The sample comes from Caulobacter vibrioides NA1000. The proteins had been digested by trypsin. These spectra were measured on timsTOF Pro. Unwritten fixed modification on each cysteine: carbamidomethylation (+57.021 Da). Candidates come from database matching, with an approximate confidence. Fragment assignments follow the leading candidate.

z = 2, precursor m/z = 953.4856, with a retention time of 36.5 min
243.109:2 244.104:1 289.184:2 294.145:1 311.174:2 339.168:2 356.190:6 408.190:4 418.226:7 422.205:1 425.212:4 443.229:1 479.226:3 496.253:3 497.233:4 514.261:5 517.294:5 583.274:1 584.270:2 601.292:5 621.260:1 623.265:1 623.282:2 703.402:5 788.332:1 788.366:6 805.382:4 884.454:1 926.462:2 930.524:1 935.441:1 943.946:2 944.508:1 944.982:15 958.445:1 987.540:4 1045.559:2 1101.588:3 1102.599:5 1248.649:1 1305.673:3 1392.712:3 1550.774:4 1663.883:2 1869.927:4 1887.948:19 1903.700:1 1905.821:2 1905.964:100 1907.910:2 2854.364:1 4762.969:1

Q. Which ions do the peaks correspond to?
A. b2 (243.109); y3 (289.184); b3-NH3 (339.168); b3 (356.190); y4 (418.226); b4-H2O (425.212); b4 (443.229); b5-H2O (496.253); b5-NH3 (497.233); b5 (514.261); y5 (517.294); b6-H2O (583.274); b6-NH3 (584.270); b6 (601.292); y7 (703.402); b8-NH3 (788.366); b8 (805.382); y10 (930.524); precursor-NH3++ (944.982); b11-H2O (958.445); y11 (987.540); y13 (1101.588); y14 (1248.649); y15 (1305.673); y16 (1392.712); y18 (1550.774); y19 (1663.883); precursor (1905.964)

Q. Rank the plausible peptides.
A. QNISASGFGGGGGLSVVEAAK
Conf.: 0.99
Competing matches: none close

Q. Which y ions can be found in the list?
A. y3, y4, y5, y7, y10, y11, y13, y14, y15, y16, y18 and y19.